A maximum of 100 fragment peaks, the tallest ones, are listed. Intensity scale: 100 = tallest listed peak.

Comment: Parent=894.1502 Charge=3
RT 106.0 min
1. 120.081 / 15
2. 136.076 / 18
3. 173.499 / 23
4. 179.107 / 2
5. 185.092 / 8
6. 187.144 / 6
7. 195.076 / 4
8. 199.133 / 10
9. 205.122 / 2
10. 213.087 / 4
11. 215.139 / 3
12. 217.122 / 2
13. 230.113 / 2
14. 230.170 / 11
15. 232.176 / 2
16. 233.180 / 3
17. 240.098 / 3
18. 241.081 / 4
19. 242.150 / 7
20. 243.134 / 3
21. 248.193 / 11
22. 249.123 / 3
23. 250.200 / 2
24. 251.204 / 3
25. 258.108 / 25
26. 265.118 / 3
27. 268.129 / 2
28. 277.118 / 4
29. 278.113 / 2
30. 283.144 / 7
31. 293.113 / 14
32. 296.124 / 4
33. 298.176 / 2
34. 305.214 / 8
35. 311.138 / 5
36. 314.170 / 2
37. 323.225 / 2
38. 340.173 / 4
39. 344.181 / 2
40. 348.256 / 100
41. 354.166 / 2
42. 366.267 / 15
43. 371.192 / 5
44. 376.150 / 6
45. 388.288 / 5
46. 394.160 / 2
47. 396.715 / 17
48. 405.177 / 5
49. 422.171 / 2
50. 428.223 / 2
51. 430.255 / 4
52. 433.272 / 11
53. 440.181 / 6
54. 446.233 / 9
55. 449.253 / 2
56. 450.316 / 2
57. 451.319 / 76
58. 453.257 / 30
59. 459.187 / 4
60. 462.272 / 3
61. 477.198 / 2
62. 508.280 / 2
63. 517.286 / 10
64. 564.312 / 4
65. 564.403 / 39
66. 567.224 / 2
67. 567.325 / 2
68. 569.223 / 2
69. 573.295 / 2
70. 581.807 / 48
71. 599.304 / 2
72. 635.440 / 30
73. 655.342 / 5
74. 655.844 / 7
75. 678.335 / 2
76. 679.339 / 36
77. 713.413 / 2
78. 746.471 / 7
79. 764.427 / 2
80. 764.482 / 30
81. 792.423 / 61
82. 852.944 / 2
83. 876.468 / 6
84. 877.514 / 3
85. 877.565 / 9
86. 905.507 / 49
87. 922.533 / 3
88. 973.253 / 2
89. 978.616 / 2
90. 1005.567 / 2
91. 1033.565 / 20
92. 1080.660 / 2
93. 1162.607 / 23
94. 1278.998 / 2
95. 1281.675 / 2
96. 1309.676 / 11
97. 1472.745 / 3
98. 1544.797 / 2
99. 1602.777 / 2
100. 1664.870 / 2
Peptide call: (tmtpro)-QMDLLQEFYETTLEALK(tmtpro)
How sure: 99%
Modifications: a TMTpro tag on the N-terminus and a TMTpro tag on K17 | Theoretical neutral mass: 2679.4327 Da | Intensity explained: 59% | Bonds covered: 15 of 16 | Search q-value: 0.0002 | Taxon: Rattus norvegicus | Neutral mass: 2679.429 Da | Residues the ladder does not order: E10-T11
Interpreted peaks:
m/z 120.081: immonium F
m/z 136.076: immonium Y
m/z 187.144: TL-28 internal
m/z 215.139: TL internal
m/z 230.113: QE-28 internal
m/z 240.098: QE-18 internal
m/z 242.150: LQ internal
m/z 243.134: LE internal
m/z 249.123: EF-28 internal
m/z 258.108: QE internal
m/z 265.118: YE-28 internal
m/z 277.118: EF internal
m/z 283.144: FY-28 internal
m/z 293.113: YE internal
m/z 305.214: cleaved tag
m/z 311.138: FY internal
m/z 314.170: LEA internal
m/z 344.181: TLE internal
m/z 371.192: LQE internal
m/z 376.150: YET-18 internal
m/z 394.160: YET internal
m/z 405.177: QEF internal
m/z 422.171: EFY-18 internal
m/z 433.272: b1
m/z 440.181: EFY internal
m/z 451.319: y1
m/z 564.312: b2
m/z 564.403: y2
m/z 569.223: EFYE internal
m/z 635.440: y3
m/z 679.339: b3
m/z 746.471: y4-18
m/z 764.427: a4
m/z 764.482: y4
m/z 792.423: b4
m/z 877.514: a5
m/z 877.565: y5
m/z 905.507: b5
m/z 978.616: y6
m/z 1005.567: a6
m/z 1033.565: b6
m/z 1162.607: b7
m/z 1281.675: a8
m/z 1309.676: b8
m/z 1472.745: b9

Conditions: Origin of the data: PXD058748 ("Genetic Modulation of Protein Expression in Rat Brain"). Sample origin: Rattus norvegicus. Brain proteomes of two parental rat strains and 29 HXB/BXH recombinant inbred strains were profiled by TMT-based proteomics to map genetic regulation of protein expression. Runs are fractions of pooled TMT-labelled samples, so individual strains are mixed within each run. Sample conditions: material: whole brain. Protease used: trypsin. Instrument: Orbitrap Fusion, HCD.